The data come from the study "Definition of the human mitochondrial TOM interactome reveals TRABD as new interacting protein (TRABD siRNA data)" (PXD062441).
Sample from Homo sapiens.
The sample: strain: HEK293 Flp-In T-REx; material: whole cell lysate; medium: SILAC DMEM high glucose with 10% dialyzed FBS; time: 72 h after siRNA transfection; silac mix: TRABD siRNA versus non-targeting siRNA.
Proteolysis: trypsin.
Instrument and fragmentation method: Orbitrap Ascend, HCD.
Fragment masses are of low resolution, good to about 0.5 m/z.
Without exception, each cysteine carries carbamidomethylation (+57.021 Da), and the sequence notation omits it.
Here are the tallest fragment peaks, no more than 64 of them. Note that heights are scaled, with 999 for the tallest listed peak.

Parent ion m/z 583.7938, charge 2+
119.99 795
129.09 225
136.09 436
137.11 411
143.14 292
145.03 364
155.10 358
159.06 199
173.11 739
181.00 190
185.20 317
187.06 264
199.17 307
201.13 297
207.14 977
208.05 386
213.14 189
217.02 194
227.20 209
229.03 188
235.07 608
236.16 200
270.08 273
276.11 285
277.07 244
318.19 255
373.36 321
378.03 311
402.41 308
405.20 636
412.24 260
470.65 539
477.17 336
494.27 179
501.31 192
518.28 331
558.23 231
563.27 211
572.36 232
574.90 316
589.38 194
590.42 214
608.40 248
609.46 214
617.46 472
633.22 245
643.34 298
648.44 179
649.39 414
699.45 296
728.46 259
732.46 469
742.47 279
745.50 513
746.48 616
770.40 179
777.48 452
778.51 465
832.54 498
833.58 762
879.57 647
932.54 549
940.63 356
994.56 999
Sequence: ATDFDVLSYK(+8) (prob. 0.99)
Elemental formula: C47[13C]6H79N9[15N]2O18 | Explained intensity: 33% | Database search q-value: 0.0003 | Protein match: Phosphatidylinositol-3-phosphatase SAC1 (SACM1L, Q9NTJ5) | Protein positions: 92-101 | Protein's organism: Homo sapiens | Precursor neutral mass: 1165.573 Da | Stretches of unproven order: A1-T2, Y9-K10
Ions assigned: y8 994.56 | Imm-F 119.99 | b2 173.11 | y7 879.57 | y3 405.20 | y5 617.46 | y6 732.46 | Imm-Y 136.09 | b6 649.39 | a2 145.03 | y1 or b2-H2O 155.10 | y4 518.28 | prec-H2O^2+ 574.90 | b3-H2O 270.08 | y2 318.19 | y4-NH3 501.31